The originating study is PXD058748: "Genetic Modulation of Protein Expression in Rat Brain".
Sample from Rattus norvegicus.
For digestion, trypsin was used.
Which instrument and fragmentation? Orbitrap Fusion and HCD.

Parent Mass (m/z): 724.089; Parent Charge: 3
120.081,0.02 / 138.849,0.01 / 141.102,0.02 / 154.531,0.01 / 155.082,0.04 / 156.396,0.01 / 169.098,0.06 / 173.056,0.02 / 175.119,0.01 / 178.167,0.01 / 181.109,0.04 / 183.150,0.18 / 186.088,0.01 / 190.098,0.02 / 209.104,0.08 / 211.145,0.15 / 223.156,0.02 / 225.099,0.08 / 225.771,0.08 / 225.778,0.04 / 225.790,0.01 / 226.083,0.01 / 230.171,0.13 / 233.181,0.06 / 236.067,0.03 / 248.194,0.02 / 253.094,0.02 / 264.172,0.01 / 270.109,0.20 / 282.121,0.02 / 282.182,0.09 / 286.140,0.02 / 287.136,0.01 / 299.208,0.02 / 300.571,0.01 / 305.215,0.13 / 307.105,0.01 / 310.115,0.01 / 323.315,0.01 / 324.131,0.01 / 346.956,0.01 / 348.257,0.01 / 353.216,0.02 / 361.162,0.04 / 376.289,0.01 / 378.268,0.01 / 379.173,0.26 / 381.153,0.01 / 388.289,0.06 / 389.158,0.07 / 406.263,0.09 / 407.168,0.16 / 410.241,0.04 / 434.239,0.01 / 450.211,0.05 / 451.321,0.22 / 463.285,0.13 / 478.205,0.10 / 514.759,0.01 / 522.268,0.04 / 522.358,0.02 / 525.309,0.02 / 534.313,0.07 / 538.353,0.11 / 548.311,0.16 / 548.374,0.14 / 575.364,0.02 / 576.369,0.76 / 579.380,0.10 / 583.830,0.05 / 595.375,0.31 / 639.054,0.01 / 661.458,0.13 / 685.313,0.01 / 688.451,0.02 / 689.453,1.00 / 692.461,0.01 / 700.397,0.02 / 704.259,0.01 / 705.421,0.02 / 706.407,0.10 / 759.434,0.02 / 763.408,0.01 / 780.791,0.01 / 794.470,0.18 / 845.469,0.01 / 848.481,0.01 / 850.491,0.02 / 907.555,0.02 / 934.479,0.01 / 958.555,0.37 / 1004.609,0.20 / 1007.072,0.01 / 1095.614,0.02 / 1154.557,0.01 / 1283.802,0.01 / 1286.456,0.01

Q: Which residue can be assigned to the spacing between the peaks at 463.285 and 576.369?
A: The residue matching the gap of 113.084 is leucine or isoleucine (L/I), residue mass 113.084.

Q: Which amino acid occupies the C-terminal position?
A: K (lysine).

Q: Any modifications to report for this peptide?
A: Yes, list a TMTpro tag on the N-terminus and a TMTpro tag on K16.

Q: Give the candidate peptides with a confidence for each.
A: [TMTpro]-TGLIPGDHAPLAQGSK[TMTpro] (confident)

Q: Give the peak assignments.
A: int AP-CO (141.102), int PG (155.082), int AP (169.098), int GD (173.056), int HA-CO (181.109), int IP-CO (183.150), int QG (186.088), int HA (209.104), int IP (211.145), int DH-CO (225.099), int DH (253.094), int PGD (270.109), int APL (282.182), intact tag (305.215), int GDH (310.115), int DHA (324.131), y4-H2O²⁺ (353.216), a1 (378.268), int GDHA (381.153), b1 (406.263), int PGDH (407.168), int PLAQ (410.241), y1 (451.321), b2 (463.285), int PGDHA (478.205), y2 (538.353), b8²⁺ (548.311), a3 (548.374), b3 (576.369), b9²⁺ (583.830), y3 (595.375), a4 (661.458), b4 (689.453), y4-H2O (705.421), y4-NH3 (706.407), y5 (794.470), y6 (907.555), b7 (958.555), y7 (1004.609), b8 (1095.614)

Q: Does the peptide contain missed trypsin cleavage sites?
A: Zero missed sites.

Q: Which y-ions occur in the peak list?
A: y1, y2, y3, y5, y6 and y7.